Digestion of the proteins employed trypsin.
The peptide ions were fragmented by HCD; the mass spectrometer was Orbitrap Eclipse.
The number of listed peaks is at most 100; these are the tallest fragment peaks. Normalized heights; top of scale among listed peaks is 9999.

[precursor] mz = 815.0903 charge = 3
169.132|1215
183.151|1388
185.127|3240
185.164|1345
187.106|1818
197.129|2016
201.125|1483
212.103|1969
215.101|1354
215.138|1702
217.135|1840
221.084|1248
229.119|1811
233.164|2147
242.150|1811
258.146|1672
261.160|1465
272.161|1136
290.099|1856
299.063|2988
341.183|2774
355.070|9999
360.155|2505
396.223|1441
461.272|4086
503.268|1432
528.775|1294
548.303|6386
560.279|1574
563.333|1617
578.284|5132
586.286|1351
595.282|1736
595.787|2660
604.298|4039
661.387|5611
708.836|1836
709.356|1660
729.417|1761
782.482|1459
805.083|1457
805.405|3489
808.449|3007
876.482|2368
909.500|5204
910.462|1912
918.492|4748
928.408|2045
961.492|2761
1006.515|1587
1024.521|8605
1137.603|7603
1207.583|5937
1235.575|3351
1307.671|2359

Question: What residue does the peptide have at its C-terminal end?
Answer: That is lysine (K).

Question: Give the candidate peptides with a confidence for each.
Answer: IATKEDFLSSDVLDTFISSVQK
Chance of being right: 99%

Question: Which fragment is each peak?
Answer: [(461.272, "y4"), (548.303, "y5"), (661.387, "y6"), (808.449, "y7"), (909.500, "y8"), (1024.521, "y9"), (1137.603, "y10"), (185.127, "b2"), (272.161, "b5++"), (805.405, "b7"), (918.492, "b8"), (503.268, "b9++"), (1207.583, "b11"), (604.298, "b11++"), (258.146, "y2-NH3"), (396.223, "y7-NH3++"), (1006.515, "y9-H2O"), (595.282, "b11-H2O++"), (595.787, "b11-NH3++"), (187.106, "int. SV"), (201.125, "int. LS"), (215.101, "int. DV"), (229.119, "int. LD"), (233.164, "int. FL-CO"), (261.160, "int. FL"), (290.099, "int. SSD")]